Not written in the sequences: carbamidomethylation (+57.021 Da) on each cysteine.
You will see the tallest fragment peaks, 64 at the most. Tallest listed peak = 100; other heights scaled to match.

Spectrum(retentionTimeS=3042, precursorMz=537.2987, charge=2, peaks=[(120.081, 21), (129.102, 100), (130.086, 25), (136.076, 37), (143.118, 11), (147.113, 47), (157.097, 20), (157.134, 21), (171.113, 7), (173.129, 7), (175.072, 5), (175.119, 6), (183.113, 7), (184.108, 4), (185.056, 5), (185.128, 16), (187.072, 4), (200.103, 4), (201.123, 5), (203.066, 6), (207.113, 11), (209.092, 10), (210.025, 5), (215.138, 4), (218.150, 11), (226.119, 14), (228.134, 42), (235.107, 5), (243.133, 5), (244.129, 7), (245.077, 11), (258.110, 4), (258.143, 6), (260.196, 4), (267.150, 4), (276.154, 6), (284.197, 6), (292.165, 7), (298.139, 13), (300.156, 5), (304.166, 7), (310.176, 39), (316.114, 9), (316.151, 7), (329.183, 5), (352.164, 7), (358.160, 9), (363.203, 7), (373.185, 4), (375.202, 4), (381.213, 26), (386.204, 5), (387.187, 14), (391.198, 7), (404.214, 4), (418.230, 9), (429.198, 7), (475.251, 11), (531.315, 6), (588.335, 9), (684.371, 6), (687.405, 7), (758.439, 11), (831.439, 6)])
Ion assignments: {"y1-H2O": 129.102, "y1-NH3": 130.086, "y1": 147.113, "a2": 175.072, "b2-H2O": 185.056, "b2": 203.066, "y2-H2O": 258.143, "y2": 276.154, "IAV internal": 284.197, "b3-H2O": 298.139, "b3": 316.151, "y3-H2O": 386.204, "b4": 387.187, "y3": 404.214, "y4": 475.251, "y5": 588.335, "y6": 687.405, "y7": 758.439}
Best match: DSIAVLAQEK
Probability correct: 0.90
Modifications: none | Precursor mass error: +6.0 ppm | Explained intensity: 38% | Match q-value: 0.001 | Protein match: Protein HflK (TDE_1332, Q73N24) | Residues: 166-175 | Taxon: Treponema denticola

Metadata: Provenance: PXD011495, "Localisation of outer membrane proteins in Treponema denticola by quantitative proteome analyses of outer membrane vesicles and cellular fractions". This sample is of Treponema denticola ATCC 35405 origin. Conditions of this sample: strain: ATCC 35405. The enzyme used for digestion was trypsin. Source instrument: Q Exactive.